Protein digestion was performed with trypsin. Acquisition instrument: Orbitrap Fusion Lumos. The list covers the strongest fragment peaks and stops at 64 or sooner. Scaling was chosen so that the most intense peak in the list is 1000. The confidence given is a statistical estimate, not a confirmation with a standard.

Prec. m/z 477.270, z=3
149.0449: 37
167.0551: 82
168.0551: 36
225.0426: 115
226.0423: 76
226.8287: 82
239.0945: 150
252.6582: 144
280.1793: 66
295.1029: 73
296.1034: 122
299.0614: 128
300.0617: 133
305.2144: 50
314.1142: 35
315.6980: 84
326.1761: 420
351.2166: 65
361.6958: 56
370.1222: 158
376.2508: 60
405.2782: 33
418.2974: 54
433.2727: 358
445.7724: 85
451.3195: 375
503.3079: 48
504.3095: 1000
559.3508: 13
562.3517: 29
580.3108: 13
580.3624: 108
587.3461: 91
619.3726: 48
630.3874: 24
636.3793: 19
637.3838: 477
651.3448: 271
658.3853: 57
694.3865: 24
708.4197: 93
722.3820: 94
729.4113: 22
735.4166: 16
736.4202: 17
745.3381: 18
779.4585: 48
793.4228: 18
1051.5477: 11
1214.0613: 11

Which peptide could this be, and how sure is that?
[TMTpro]-QAM[Oxidation]AAGEK[TMTpro], confident

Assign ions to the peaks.
tag ion (305.2144), a1 (405.2782), b1 (433.2727), y1 (451.3195), b2 (504.3095), y2-H2O (562.3517), y2 (580.3624), b3-CH4SO (587.3461), y3-H2O (619.3726), y3 (637.3838), b3 (651.3448), b4-CH4SO (658.3853), a4 (694.3865), y4 (708.4197), b4 (722.3820), y5 (779.4585), b5 (793.4228)

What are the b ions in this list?
b1, b2, b3, b4 and b5.

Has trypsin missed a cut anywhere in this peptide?
No.

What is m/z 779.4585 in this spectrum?
The signal at m/z 779.4585 is annotated y5: the last 5 residues (AAGEK), charge 1+.

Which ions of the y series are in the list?
y1, y2, y3, y4 and y5.